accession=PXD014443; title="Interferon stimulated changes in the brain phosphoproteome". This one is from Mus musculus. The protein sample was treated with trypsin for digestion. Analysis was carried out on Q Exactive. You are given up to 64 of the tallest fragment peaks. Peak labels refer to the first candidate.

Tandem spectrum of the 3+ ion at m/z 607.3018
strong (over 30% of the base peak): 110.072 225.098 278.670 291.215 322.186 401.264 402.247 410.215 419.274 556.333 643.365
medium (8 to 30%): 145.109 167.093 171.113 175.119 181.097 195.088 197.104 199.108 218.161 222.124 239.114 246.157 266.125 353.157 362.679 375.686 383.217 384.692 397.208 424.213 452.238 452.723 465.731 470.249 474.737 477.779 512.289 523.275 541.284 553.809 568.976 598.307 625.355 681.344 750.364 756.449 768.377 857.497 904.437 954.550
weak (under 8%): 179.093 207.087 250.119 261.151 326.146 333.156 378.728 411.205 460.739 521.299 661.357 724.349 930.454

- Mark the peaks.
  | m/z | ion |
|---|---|
| 110.072 | immonium H |
| 145.109 | whole tag |
| 171.113 | internal PT-CO |
| 181.097 | internal PT-H2O |
| 197.104 | internal HS-CO |
| 199.108 | internal PT |
| 207.087 | internal HS-H2O |
| 218.161 | a1 |
| 225.098 | internal HS |
| 246.157 | b1 |
| 266.125 | internal HQ |
| 278.670 | y3 2+ |
| 291.215 | y1 |
| 322.186 | y4 2+ |
| 353.157 | internal SHQ |
| 378.728 | y5 2+ |
| 383.217 | b2 |
| 384.692 | b7-H3PO4 2+ |
| 401.264 | y2-H2O |
| 402.247 | y2-NH3 |
| 419.274 | y2 |
| 452.238 | b3-H2O |
| 470.249 | b3 |
| 477.779 | y7 2+ |
| 512.289 | y8-H3PO4 2+ |
| 523.275 | b4-H2O |
| 541.284 | b4 |
| 556.333 | y3 |
| 598.307 | b5 |
| 625.355 | y4-H2O |
| 643.365 | y4 |
| 681.344 | b6-H2O |
| 756.449 | y5 |
| 768.377 | b7-H3PO4 |
| 857.497 | y6 |
| 954.550 | y7 |

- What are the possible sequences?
  #1 [iTRAQ4plex]-THSAGTS[Phospho]PTISHQK[iTRAQ4plex] [0.90]
#2 [iTRAQ4plex]-THSAGT[Phospho]SPTISHQK[iTRAQ4plex] [0.10]

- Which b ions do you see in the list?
  b1, b2, b3, b4 and b5.

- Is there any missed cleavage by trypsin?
  None were missed.

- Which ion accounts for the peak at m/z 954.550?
  The peak at m/z 954.550 belongs to y7, i.e. the last 7 residues (PTISHQK), charge 1+.

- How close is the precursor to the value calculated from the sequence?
  Taking 607.3029 as the calculated m/z, the error equals -1.8 ppm.